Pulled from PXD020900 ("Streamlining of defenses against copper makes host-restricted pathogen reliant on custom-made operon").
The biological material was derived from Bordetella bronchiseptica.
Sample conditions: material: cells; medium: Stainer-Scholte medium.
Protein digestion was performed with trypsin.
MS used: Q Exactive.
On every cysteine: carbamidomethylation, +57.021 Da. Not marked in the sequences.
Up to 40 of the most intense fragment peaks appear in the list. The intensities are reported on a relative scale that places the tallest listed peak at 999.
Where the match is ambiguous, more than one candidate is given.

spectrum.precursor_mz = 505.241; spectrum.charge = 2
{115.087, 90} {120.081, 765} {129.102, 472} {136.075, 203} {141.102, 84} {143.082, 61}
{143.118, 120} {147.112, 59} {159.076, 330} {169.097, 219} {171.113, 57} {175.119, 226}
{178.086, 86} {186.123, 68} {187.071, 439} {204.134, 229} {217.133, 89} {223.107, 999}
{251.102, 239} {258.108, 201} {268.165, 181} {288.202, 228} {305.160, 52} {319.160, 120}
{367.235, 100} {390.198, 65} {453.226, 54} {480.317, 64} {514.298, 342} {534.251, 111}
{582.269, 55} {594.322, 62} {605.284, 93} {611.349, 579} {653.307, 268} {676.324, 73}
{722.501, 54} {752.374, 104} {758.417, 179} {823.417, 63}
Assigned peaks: {"y1 +R": 175.12, "y3 +MF": 453.23, "y4 +E": 582.27, "y5 +A": 653.31, "y6 +V": 752.37, "y7 +A": 823.42, "b2 +DA": 187.07, "b3 +A": 258.11, "y2-NH3": 305.16, "a2": 159.08, "imm(F)": 120.08}
Call: DAAVAEMFR 0.99
Modified residues: none | Formula: C43H68N12O14S | Share of listed intensity explained: 32% | Bond coverage: 6 of 8 | From protein: Protein translocase subunit SecA (secA, Q7WFT1) | Protein positions: 688-696 | Taxon: Bordetella bronchiseptica
Probably co-isolated: LKPAVVLLAAGSADGK (3+, m/z 503.97): y1 147.11, y2 204.13, y3 319.16, y4 390.20, y6 534.25, y7 605.28, y8 676.32